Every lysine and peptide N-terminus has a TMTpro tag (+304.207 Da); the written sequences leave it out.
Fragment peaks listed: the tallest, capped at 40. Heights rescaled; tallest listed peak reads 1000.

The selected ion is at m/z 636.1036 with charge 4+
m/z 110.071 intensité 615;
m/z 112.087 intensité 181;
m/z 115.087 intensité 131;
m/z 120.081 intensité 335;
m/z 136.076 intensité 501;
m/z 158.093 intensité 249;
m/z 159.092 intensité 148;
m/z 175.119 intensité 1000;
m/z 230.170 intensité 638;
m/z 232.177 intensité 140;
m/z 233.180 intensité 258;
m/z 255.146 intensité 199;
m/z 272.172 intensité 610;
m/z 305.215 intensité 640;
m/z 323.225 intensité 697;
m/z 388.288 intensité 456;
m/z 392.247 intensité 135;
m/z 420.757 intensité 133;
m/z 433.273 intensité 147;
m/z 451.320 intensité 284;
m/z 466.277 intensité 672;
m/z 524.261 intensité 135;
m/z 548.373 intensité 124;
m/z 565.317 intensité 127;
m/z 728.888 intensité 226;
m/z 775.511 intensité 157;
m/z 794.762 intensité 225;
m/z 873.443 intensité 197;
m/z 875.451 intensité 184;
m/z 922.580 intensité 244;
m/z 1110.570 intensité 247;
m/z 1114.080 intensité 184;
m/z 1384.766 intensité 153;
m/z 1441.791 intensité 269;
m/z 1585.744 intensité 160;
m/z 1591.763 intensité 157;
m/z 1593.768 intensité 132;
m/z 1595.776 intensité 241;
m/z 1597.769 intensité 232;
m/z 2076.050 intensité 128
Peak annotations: imm R-17 (112.087), y_1-17 (158.093), y_1 (175.119), whole tag (305.215), y_7(2+) (420.757), y_12 (1384.766), y_13 (1441.791)
Top hit: RPGPLM(ox)QGVLQTCRDLPALR
Confidence in the match: low, 60%
Precursor neutral mass: 2540.385 Da

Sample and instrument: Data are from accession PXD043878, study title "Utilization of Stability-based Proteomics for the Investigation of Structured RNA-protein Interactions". Source organism: Homo sapiens. Recorded for this sample: strain: LNCaP; material: nuclear lysate. The digest was prepared with trypsin. Acquisition: HCD on Orbitrap Exploris 480.